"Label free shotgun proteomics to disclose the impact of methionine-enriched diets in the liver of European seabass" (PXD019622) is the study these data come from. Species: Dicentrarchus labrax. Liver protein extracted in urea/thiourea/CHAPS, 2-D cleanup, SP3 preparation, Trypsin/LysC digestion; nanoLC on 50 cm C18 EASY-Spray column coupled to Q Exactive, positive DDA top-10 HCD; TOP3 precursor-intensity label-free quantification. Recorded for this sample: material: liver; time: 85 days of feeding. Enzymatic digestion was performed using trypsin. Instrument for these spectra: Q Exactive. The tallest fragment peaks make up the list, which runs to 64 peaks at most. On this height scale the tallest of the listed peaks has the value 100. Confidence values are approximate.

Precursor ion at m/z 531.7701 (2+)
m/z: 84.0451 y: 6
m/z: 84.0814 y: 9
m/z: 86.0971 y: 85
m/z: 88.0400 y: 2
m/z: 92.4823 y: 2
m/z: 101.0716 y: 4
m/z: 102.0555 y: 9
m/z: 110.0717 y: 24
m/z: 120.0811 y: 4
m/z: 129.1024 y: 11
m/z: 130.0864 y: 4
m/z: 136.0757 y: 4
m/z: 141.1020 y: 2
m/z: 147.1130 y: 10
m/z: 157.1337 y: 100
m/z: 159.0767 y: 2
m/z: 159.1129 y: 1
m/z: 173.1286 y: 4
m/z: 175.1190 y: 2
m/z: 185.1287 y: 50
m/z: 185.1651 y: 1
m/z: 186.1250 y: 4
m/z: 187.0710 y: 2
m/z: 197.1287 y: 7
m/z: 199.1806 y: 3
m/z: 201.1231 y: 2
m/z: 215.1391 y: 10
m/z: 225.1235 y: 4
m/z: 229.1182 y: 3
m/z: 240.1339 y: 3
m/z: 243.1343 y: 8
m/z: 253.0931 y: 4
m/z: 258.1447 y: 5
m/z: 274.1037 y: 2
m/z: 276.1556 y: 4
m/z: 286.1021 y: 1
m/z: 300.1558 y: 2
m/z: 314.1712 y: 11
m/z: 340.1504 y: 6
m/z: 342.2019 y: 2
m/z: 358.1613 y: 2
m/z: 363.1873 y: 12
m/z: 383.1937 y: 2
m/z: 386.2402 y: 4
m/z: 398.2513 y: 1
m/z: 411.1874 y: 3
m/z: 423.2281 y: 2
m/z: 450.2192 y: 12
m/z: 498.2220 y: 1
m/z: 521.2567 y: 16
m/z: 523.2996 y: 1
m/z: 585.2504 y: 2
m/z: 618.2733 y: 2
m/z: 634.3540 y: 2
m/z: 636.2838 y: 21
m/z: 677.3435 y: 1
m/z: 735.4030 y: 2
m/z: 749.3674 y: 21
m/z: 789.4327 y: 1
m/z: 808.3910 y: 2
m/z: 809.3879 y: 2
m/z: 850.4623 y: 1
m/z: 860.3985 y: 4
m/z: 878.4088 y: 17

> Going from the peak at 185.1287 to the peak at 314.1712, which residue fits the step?
Difference 129.0425, in line with glutamate (E) (residue mass 129.0426).

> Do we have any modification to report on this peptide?
No.

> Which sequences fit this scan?
ALELDASSEK
Chance of being right: 0.99

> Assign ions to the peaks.
- 84.05: E-H2O immonium
- 84.08: K-NH3 immonium
- 86.10: L/I immonium
- 88.04: D immonium
- 102.06: E immonium
- 129.10: y1-H2O
- 130.09: y1-NH3
- 147.11: y1
- 157.13: a2
- 159.08: internal-AS
- 185.13: b2
- 187.07: internal-DA
- 201.12: internal-LD-CO
- 215.14: internal-LE-CO
- 225.12: internal-LE-H2O
- 229.12: internal-LD
- 243.13: internal-LE
- 258.14: y2-H2O
- 274.10: internal-DAS
- 276.16: y2
- 300.16: internal-LDA
- 314.17: b3
- 340.15: internal-ELD-H2O
- 358.16: internal-ELD
- 363.19: y3
- 450.22: y4
- 521.26: y5
- 618.27: y6-H2O
- 636.28: y6
- 749.37: y7
- 860.40: y8-H2O
- 878.41: y8

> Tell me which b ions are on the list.
b2 and b3.